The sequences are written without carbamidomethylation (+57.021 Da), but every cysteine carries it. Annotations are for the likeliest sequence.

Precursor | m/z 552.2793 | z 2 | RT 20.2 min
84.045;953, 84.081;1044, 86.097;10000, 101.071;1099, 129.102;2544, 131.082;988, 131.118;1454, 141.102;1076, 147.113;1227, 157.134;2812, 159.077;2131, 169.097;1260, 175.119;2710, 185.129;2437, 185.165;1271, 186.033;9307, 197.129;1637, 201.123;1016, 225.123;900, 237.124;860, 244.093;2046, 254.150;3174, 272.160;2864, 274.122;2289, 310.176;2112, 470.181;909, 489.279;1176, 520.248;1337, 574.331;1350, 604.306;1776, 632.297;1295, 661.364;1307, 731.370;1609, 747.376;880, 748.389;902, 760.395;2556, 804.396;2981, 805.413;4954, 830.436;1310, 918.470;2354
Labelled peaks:
m/z 147.11: y1 +K
m/z 632.30: y7
m/z 731.37: y8 +V
m/z 830.44: y9 +V
m/z 274.12: b2 +IC
m/z 129.10: y1-H2O
m/z 84.05: imm E-H2O
m/z 84.08: imm K-NH3
m/z 86.10: imm L/I
Shortlist: {"ICVVGENGAGK": 0.90}
Mods: only the fixed ones
Chemical formula: C45H78N14O16S
Precursor mass error: -0.0 ppm
Matched intensity: 26%
Bonds covered: 4 of 10
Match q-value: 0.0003
Source protein: ATP-binding cassette sub-family F member 3 (ABCF3, Q9NUQ8)
Position in protein: 521-531
Taxon: Homo sapiens

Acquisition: The sample derives from Homo sapiens. Conditions of this sample: treatment: bait: biotinylated LINC00955 RNA probe. Cleaved with trypsin. Note that the data were acquired on Q Exactive HF with HCD fragmentation.